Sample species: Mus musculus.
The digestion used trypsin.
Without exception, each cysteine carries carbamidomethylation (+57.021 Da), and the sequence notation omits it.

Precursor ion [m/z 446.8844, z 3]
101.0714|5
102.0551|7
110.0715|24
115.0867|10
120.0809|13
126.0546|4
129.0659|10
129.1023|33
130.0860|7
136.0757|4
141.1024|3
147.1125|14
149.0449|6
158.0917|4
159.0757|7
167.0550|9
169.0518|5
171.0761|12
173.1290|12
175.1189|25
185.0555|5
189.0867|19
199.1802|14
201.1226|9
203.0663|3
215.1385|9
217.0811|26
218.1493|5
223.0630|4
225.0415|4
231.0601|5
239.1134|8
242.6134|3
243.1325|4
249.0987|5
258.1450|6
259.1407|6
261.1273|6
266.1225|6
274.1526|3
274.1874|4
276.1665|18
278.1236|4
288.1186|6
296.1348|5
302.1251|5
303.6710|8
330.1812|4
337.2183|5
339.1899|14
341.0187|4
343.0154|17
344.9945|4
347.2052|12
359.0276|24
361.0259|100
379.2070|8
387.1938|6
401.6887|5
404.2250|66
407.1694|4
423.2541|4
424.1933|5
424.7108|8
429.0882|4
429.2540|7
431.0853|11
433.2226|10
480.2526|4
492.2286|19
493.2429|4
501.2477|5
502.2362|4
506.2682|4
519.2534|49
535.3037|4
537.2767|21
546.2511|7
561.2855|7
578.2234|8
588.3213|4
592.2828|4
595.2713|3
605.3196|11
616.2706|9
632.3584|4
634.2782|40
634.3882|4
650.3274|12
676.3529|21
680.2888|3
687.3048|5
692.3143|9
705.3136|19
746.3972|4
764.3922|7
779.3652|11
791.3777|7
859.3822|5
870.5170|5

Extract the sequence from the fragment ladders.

The precursor has m/z 446.8844 and charge 3+, which gives a neutral mass of 1337.631 Da.

y fragments, read from the C-terminus, starting with one water and one proton (19.018):
y1 175.1189: +156.1011 = R
y2 276.1665: +101.0476 = T
y3 347.2052: +71.0387 = A
y4 404.2250: +57.0198 = G
y5 519.2534: +115.0284 = D
y6 634.2782: +115.0248 = D
y7 705.3136: +71.0354 = A
y9 859.3822: +154.0686 = a gap that may be G + P (this step gives no order)
Remainder from the last y ion to MH+: 479.26 = residues left unassigned

b series, N-terminal residue first, counted from a proton (1.007):
b 379.2070: +378.1997 = residues left unassigned
b 480.2526: +101.0456 = T
b 537.2767: +57.0241 = G

Across the two ladders, b 537.2767 to the complement of y 705.3136: 97.06 = P

Sequence with mass gaps: [gap 378.1997]TGPADDGATR.

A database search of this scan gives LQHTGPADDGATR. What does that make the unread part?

Gap 378.1997 -> LQH (378.202)
The peptide's calculated mass is 1337.632 Da.

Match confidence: 99%
Fragment assignments:
175.1189 y1
276.1665 y2
347.2052 y3
404.2250 y4
519.2534 y5
634.2782 y6
705.3136 y7
401.6887 y8^2
859.3822 y9
379.2070 b3
480.2526 b4
537.2767 b5
158.0917 y1-17
259.1407 y2-17
330.1812 y3-17
387.1938 y4-17
501.2477 y5-18
616.2706 y6-18
687.3048 y7-18
278.1236 int. HTG-18
296.1348 int. HTG
424.1933 int. QHTG
101.0714 Imm-Q
110.0715 Imm-H